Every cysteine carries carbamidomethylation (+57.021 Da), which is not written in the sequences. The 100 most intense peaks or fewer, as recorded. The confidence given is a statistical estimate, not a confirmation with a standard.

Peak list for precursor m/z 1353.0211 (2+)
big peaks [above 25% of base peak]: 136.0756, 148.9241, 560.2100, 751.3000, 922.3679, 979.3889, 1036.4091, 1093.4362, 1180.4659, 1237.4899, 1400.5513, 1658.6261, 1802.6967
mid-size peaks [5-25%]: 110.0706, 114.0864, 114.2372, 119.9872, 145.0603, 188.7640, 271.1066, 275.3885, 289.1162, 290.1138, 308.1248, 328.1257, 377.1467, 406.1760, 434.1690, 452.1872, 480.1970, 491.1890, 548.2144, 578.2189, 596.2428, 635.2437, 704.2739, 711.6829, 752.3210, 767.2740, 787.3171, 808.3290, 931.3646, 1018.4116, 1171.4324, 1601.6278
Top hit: GSYGSGGSSYGSGGGSYGSGGGGGGHGSYGSGS
Estimated probability: 0.90
PTMs: none | Intensity explained: 65% | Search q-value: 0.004 | Organism: Homo sapiens | Neutral mass: 2704.028 Da | Order taken from the database: G1-S2, G4-Y10, G11-S12, G14-S16, H26-S33
Matched peaks:
110.0706: Imm-H
136.0756: Imm-Y
145.0603: b2
289.1162: y4-H2O
290.1138: b3-H2O
308.1248: b3
434.1690: b5-H2O
491.1890: b6-H2O
548.2144: b7-H2O
635.2437: b8-H2O
751.3000: y8
808.3290: y9
922.3679: y11
979.3889: y12
1018.4116: y13-H2O
1036.4091: y13
1093.4362: y14
1180.4659: y15
1237.4899: y16
1400.5513: y17
1601.6278: y20
1658.6261: y21
1802.6967: y23

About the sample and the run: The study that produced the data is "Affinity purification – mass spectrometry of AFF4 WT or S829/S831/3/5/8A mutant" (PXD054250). The sample was taken from Homo sapiens. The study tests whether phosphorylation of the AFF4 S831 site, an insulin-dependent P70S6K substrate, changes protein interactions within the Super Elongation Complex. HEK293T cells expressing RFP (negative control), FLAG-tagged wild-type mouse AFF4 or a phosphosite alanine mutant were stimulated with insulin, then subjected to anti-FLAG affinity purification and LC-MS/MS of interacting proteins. Experimental condition: strain: HEK293T; material: cells; treatment: insulin; dose: 100 nM; time: 30 min; extract: anti-FLAG immunoprecipitation. Proteins were cut into peptides with trypsin. Spectra were acquired on Orbitrap Fusion Lumos. Note that fragments of known charge are reported as if singly charged.